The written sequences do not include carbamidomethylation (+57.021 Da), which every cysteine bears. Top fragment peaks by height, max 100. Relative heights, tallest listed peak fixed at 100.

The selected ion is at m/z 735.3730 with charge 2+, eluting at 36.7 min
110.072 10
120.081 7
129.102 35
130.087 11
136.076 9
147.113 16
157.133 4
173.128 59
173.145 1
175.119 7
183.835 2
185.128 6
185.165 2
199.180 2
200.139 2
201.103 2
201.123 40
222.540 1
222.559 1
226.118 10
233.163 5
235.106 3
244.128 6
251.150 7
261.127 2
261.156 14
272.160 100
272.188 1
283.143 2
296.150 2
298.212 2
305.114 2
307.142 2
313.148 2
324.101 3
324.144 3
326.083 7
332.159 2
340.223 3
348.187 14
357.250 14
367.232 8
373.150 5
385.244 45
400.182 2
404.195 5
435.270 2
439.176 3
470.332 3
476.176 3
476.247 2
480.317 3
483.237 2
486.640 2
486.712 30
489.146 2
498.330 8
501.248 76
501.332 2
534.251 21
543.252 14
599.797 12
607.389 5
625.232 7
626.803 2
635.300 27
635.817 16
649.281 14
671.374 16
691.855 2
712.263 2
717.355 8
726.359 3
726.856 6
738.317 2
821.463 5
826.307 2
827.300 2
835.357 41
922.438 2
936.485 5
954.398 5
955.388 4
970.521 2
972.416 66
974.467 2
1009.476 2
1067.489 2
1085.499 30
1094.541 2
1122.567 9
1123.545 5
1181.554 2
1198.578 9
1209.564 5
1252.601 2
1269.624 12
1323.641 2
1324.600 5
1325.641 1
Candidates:
1. SIALIHWDGESNK - firm, 99%
Formula: C65H100N18O21
Monoisotopic mass: 1468.7310 Da
Error: +0.3 ppm
Share of listed intensity explained: 70%
Backbone bonds with an ion: 11 of 12
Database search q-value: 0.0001
From protein: Regucalcin (PSYICH_LOCUS8466, A0A9P0CXQ7)
Organism: Psylliodes chrysocephalus
Precursor neutral mass: 1468.731 Da
Stretches of unproven order: G9-E10
Marked peaks: 147.113 -> y1+; 261.156 -> y2+; 348.187 -> y3+; 534.251 -> y5+; 649.281 -> y6+; 835.357 -> y7+; 972.416 -> y8+; 486.712 -> y8++; 1085.499 -> y9+; 543.252 -> y9++; 1198.578 -> y10+; 599.797 -> y10++; 1269.624 -> y11+; 691.855 -> y12++; 201.123 -> b2+; 272.160 -> b3+; 385.244 -> b4+; 498.330 -> b5+; 821.463 -> b7+; 936.485 -> b8+; 1122.567 -> b10+; 1323.641 -> b12+; 129.102 -> y1-H2O+; 130.087 -> y1-NH3+; 244.128 -> y2-NH3+; 954.398 -> y8-H2O+; 955.388 -> y8-NH3+; 1067.489 -> y9-H2O+; 1181.554 -> y10-NH3+; 1252.601 -> y11-NH3+; 626.803 -> y11-NH3++; 367.232 -> b4-H2O+; 480.317 -> b5-H2O+; 173.128 -> a2+; 357.250 -> a4+; 470.332 -> a5+; 726.359 -> prec-H2O++; 726.856 -> prec-NH3++; 157.133 -> internal IA-CO; 185.128 -> internal IA; 251.150 -> internal IH; 296.150 -> internal HW-CO; 298.212 -> internal IAL; 324.144 -> internal HW; 435.270 -> internal ALIH; 110.072 -> immonium H

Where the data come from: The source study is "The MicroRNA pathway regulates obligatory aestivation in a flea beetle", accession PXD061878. Taxon: Psylliodes chrysocephalus. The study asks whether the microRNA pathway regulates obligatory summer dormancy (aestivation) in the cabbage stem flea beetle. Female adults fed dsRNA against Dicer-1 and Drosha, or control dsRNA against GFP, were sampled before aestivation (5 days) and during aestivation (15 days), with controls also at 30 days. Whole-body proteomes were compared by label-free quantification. The sample: material: whole body, adult females (pool of 4). The digesting enzyme was trypsin. Measured on Q Exactive (HCD).